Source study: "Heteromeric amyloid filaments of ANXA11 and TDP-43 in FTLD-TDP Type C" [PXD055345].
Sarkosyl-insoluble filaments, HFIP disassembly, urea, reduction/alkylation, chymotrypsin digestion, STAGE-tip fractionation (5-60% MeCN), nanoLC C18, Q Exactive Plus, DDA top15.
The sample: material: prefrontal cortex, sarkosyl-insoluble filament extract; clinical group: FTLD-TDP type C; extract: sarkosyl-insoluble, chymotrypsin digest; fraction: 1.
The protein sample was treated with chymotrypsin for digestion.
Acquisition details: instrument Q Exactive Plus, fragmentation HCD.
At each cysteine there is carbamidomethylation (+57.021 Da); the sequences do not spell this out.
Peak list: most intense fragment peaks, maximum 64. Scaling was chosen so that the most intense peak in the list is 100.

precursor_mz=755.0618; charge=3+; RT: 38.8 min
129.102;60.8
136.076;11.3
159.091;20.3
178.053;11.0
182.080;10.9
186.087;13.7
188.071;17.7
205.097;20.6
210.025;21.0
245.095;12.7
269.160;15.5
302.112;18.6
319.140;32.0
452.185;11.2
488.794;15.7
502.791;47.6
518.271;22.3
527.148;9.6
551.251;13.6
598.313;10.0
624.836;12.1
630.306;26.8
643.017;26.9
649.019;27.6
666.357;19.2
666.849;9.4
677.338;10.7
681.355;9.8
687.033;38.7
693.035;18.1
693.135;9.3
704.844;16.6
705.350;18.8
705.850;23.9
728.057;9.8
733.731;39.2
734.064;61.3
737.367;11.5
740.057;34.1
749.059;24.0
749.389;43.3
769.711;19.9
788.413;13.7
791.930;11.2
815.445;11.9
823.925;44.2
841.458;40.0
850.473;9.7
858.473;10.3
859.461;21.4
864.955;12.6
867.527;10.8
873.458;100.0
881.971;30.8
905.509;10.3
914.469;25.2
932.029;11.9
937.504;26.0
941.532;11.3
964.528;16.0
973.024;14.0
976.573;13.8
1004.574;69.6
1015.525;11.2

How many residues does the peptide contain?
Its length is 20 residues.

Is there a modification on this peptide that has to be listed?
Yes, record oxidation on M11.

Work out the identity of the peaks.
y1 +W 205.097
y2 +N 319.140
y4 +KA 518.271
y8 914.469
y9 +T 1015.525
y11^2 +PM(+15.99) 630.306
b9 1004.574
b9^2 502.791
b11^2 +PM(+15.99) 624.836
b14^2 +TPE 788.413
b15^2 +A 823.925
b16^2 +V 873.458
b17^2 +K 937.504
b18^2 +A 973.024
y2-NH3 302.112
b12-H2O^2 666.357
b12-NH3^2 666.849
a9 976.573
parent-CH4SO^3 733.731
parent-H2O^3 749.059
parent-NH3^3 749.389
internal AN 186.087
internal PM(+15.99) 245.095
Imm-W 159.091
parent-CH4SO^3+i 734.064

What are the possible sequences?
GAIVRQKNHPM(+15.99)TPEAVKANW
Confidence in the match: 99%

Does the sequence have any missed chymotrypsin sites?
None present.